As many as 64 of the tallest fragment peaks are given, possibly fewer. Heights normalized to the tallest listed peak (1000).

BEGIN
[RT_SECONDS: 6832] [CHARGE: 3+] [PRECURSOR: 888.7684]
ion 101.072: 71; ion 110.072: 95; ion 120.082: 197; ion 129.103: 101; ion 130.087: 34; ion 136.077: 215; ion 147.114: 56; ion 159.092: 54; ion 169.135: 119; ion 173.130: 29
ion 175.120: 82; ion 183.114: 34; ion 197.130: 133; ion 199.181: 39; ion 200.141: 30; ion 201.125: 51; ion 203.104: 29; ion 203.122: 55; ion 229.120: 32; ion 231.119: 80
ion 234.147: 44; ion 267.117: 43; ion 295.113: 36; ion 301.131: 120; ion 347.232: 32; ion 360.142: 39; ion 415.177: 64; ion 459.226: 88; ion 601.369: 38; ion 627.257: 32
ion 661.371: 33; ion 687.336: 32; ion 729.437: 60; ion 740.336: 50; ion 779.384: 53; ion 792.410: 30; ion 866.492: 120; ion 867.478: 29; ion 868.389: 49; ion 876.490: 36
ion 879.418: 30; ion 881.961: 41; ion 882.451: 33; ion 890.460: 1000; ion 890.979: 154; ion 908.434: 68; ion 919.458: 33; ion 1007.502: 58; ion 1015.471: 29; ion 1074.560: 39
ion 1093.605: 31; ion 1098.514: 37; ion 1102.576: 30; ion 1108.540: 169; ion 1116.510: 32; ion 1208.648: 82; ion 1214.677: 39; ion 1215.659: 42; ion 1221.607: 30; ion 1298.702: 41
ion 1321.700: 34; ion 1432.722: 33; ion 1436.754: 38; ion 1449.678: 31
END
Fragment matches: 147.114 y1 | 234.147 y2 | 347.232 y3 | 779.384 y7 | 908.434 y8 | 1007.502 y9 | 1108.540 y10 | 1221.607 y11 | 301.131 b2 | 415.177 b3 | 627.257 b5 | 740.336 b6 | 868.389 b7 | 1015.471 b8 | 1116.510 b9 | 129.103 y1-H2O | 130.087 y1-NH3 | 890.460 y16-NH3^2 | 1098.514 b9-H2O | 101.072 immonium Q | 110.072 immonium H | 120.082 immonium F | 136.077 immonium Y
Proposed peptides:
1) YHNPDIQFTVNNITVESESELSK: high, 99%
Modified residues: none | Mass error: +4.5 ppm | Backbone bonds with an ion: 15 of 22 | Protein match: Mitochondrial 54S ribosomal protein MRP49 (CAALFM_C702120CA, Q5AH35) | Protein positions: 76-98 | Species: Candida albicans | Neutral mass: 2663.283 Da | Residues the ladder does not order: Y1-H2, P4-D5, V10-N12, S17-E20

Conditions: Sample organism: Candida albicans. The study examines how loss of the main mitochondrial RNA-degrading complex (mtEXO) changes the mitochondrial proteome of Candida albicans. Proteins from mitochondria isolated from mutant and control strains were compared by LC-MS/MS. The sample: material: isolated mitochondria; extract: FASP trypsin digest. Enzyme used for proteolysis: trypsin. Acquisition details: instrument LTQ Orbitrap Elite, fragmentation HCD.